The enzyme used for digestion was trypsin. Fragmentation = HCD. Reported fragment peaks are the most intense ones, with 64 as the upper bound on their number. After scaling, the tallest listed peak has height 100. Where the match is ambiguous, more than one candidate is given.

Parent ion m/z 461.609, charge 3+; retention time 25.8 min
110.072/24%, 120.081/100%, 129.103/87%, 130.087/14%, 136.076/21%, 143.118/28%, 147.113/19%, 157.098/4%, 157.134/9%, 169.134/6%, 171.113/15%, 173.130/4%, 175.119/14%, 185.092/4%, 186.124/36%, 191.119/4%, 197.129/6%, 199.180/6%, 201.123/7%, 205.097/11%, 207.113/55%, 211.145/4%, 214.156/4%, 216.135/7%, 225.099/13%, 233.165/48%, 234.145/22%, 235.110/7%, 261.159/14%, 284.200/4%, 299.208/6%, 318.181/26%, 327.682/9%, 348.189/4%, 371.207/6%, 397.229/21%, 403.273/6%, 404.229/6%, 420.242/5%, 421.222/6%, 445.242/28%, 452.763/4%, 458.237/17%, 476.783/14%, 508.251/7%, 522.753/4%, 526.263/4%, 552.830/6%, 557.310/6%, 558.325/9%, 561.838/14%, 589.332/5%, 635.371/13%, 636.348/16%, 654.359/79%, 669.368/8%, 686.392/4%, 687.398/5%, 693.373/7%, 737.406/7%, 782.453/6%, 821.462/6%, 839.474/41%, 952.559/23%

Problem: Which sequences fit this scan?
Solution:
- IFGIIGKPVSHSK (confidence 99%)

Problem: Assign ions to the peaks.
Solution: imm(H) at 110.07; imm(F) at 120.08; y1-H2O at 129.10; y1-NH3 at 130.09; GI-CO internal at 143.12; y1 at 147.11; PV-CO internal at 169.13; GI internal at 171.11; GK internal at 186.12; PV internal at 197.13; FG internal at 205.10; y2-H2O at 216.14; SH internal at 225.10; a2 at 233.17; y2 at 234.15; b2 at 261.16; GII internal at 284.20; IGK internal at 299.21; b3 at 318.18; y6(2+) at 327.68; y3 at 371.21; y8(2+) at 420.24; PVSH internal at 421.22; y4 at 458.24; y9(2+) at 476.78; PVSHS internal at 508.25; y11-H2O(2+) at 552.83; y5 at 557.31; y11(2+) at 561.84; y12(2+) at 635.37; y6-H2O at 636.35; y6 at 654.36; y7 at 782.45; y8-H2O at 821.46; y8 at 839.47; y9 at 952.56